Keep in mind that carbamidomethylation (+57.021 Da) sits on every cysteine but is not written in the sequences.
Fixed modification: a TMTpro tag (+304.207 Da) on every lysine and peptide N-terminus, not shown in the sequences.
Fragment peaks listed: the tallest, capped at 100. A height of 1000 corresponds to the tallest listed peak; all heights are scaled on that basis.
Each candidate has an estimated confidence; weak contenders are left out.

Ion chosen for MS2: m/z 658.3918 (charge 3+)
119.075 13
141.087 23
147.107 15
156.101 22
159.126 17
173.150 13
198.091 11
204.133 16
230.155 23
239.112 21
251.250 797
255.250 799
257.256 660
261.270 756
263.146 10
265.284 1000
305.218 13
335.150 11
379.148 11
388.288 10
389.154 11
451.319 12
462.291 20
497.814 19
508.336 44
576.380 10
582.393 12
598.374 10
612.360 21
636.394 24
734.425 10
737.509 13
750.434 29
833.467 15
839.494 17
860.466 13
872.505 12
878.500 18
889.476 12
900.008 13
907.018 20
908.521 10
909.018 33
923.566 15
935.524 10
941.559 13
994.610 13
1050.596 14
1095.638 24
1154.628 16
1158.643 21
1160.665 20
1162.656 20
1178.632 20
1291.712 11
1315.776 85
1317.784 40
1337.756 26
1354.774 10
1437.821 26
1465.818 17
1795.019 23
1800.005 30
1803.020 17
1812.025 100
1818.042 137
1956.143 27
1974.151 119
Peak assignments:
ion	m/z
y1	451.319
y2	508.336
y3	636.394
y4	750.434
y5	878.500
y7	1050.596
b1	737.509
b3	923.566
b3(2+)	462.291
b4	994.610
b4(2+)	497.814
b5	1095.638
b6(2+)	612.360
b7	1337.756
b8	1465.818
a8	1437.821
Candidate sequences:
#1 KGEATQNQGK: highly likely, 90%
Chemical formula: C66[13C]21H148N18[15N]6O26
Calculated mass: 1972.1523 Da
Precursor error: +0.6 ppm
Explained intensity: 6%
Cleavages seen: 8 of 9
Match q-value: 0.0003
Neutral mass: 1972.154 Da
Order not fixed by the main ion series: G2-E3

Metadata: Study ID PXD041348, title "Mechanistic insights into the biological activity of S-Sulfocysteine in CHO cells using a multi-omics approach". The material is from Cricetulus griseus. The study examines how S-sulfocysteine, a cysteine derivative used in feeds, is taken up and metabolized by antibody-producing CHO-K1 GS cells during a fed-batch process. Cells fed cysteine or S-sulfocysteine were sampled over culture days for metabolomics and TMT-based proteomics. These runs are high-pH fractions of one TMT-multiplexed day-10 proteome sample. Experimental condition: run type: fraction series; strain: CHO-K1 GS; material: cells; extract: tryptic peptides, high pH reversed-phase fraction; fraction: fraction 3. Enzyme: trypsin. Instrument: timsTOF Pro.